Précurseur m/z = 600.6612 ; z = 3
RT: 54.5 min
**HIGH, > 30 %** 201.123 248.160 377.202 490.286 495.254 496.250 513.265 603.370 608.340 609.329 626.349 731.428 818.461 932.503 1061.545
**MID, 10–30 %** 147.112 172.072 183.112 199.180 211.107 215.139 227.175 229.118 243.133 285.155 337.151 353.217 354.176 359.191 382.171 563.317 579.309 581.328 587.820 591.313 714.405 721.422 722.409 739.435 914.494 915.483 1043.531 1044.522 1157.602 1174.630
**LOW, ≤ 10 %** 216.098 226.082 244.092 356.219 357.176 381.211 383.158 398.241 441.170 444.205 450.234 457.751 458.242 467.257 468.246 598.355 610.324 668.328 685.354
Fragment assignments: [(147.112, "y1 +K"), (248.160, "y2 +T"), (377.202, "y3 +E"), (490.286, "y4 +L"), (603.370, "y5 +L"), (731.428, "y6 +Q"), (818.461, "y7 +S"), (932.503, "y8 +N"), (1061.545, "y9 +E"), (1174.630, "y10 +L"), (587.820, "y10++"), (229.118, "b2 +EV"), (513.265, "b5 +GNL"), (626.349, "b6 +L"), (739.435, "b7 +L"), (359.191, "y3-H2O"), (714.405, "y6-NH3"), (914.494, "y8-H2O"), (915.483, "y8-NH3"), (457.751, "y8-H2O++"), (458.242, "y8-NH3++"), (1043.531, "y9-H2O"), (1044.522, "y9-NH3"), (1157.602, "y10-NH3"), (579.309, "y10-NH3++"), (211.107, "b2-H2O"), (382.171, "b4-H2O"), (383.158, "b4-NH3"), (495.254, "b5-H2O"), (608.340, "b6-H2O"), (609.329, "b6-NH3"), (721.422, "b7-H2O"), (722.409, "b7-NH3"), (201.123, "a2"), (598.355, "a6"), (172.072, "int. GN"), (199.180, "int. LL-CO"), (215.139, "int. LE-CO"), (216.098, "int. SQ"), (226.082, "int. EN-H2O"), (227.175, "int. LL"), (243.133, "int. LE"), (244.092, "int. EN"), (285.155, "int. GNL"), (356.219, "int. LLE"), (357.176, "int. LEN"), (398.241, "int. GNLL"), (444.205, "int. LENS")]
Candidate: EVGNLLLENSQLLETK [99%]
Modifications: none | Calculated mass: 1798.9676 Da | Cleavages seen: 12 of 15 | Protein match: C-Jun-amino-terminal kinase-interacting protein 3 (MAPK8IP3, Q9UPT6) | Protein positions: 419-434 | Species: Homo sapiens | Measured neutral mass: 1798.962 Da | Order taken from the database: E1-V2, G3-L5

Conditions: Sample: Homo sapiens. The peptides come from proteins digested with trypsin. Fragmentation type: HCD.